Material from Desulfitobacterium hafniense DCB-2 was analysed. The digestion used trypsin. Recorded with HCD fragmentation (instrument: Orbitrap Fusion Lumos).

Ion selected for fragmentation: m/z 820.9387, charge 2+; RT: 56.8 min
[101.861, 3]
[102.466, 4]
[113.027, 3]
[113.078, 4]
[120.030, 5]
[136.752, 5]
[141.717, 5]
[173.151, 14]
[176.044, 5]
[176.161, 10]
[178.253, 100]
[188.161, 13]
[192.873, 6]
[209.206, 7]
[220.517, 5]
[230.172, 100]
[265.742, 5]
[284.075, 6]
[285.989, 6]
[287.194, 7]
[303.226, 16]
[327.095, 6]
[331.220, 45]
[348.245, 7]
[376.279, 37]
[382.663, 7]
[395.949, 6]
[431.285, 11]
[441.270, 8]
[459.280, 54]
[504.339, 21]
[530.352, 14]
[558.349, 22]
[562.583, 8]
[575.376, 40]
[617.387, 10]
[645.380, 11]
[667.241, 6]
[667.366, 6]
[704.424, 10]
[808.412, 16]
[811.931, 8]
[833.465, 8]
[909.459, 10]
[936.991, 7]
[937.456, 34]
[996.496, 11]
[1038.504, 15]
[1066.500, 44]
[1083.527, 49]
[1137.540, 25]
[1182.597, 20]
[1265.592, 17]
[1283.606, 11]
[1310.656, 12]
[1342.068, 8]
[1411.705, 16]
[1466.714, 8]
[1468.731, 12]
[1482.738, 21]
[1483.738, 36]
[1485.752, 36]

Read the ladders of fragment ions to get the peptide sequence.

Taking the precursor at m/z 820.9387 with its charge of 2+, we get a neutral mass of 1639.863 Da.

The y ladder begins at 19.018 (water plus a proton) and is read from the C-terminus:
y1 376.279: +357.261 = K(+229.16)
y2 504.339: +128.060 = Q
y3 575.376: +71.037 = A
y4 704.424: +129.048 = E
y5 833.465: +129.041 = E
y6 996.496: +163.031 = M(+31.99)
y7 1083.527: +87.031 = S
y8 1182.597: +99.070 = V
y9 1310.656: +128.059 = Q
Between the last y ion and the whole peptide (MH+): 330.21 = T with the terminal +229.16

Starting from a proton (1.007), the b series reads from the N-terminus:
b1 331.220: +330.213 = T with the terminal +229.16
b2 459.280: +128.060 = Q
b3 558.349: +99.069 = V
b4 645.380: +87.031 = S
b5 808.412: +163.032 = M(+31.99)
b6 937.456: +129.044 = E
b7 1066.500: +129.044 = E
b8 1137.540: +71.040 = A
b9 1265.592: +128.052 = Q
The last b ion falls 357.27 short of MH+ minus water, which corresponds to K(+229.16)

The spectrum is assigned to (+229.16)-TQVSM(+31.99)EEAQK(+229.16), calculated mass 1639.849 Da.

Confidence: 90%
Fragment ions: 376.279 (y1), 504.339 (y2), 575.376 (y3), 704.424 (y4), 833.465 (y5), 996.496 (y6), 1083.527 (y7), 1182.597 (y8), 1310.656 (y9), 331.220 (b1), 459.280 (b2), 558.349 (b3), 645.380 (b4), 808.412 (b5), 937.456 (b6), 1066.500 (b7), 1137.540 (b8), 1265.592 (b9), 441.270 (b2-H2O), 303.226 (a1), 431.285 (a2), 530.352 (a3), 617.387 (a4), 909.459 (a6), 1038.504 (a7), 811.931 (prec-H2O^2+), 230.172 (cleaved tag)